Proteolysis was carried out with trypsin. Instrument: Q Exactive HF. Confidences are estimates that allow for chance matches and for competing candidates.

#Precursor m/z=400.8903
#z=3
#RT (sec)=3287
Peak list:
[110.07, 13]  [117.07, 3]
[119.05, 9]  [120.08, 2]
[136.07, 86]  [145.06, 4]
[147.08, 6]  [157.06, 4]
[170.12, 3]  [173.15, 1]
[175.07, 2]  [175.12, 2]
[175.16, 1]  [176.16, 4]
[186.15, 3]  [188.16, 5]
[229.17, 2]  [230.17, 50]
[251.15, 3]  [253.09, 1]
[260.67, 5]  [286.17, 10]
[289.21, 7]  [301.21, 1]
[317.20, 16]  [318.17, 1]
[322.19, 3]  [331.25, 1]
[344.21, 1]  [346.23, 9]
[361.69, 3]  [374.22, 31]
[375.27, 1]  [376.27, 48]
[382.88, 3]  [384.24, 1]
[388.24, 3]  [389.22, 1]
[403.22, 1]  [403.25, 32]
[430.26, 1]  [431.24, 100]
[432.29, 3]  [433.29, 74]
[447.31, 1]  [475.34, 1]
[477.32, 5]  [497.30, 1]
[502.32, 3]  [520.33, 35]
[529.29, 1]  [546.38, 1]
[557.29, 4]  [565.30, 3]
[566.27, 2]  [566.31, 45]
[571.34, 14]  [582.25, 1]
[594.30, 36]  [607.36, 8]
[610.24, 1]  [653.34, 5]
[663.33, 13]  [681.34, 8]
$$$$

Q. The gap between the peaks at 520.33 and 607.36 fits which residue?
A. They sit 87.03 apart, and that matches serine (S) (residue mass 87.03).

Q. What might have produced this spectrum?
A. [TMT6plex]-SGGYSSGK[TMT6plex]
How sure: 99%

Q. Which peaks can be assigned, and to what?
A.
mz,ion
117.07,SG-28 internal
136.07,imm(Y)
145.06,SG internal
147.08,SS-28 internal
157.06,SS-18 internal
175.07,SS internal
230.17,intact tag
260.67,y3(2+)
289.21,a1
317.20,b1
346.23,a2
374.22,b2
376.27,y1
403.25,a3
431.24,b3
433.29,y2
502.32,y3-18
520.33,y3
566.31,a4
594.30,b4
607.36,y4
653.34,a5
663.33,b5-18
681.34,b5

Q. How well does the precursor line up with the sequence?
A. Theoretical m/z 400.8923; mass error -5.1 ppm.

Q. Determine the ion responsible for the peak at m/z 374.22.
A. The ion observed at m/z 374.22 is b2. It represents the first 2 residues (SG), charge 1+.

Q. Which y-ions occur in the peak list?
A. y1, y2, y3 and y4.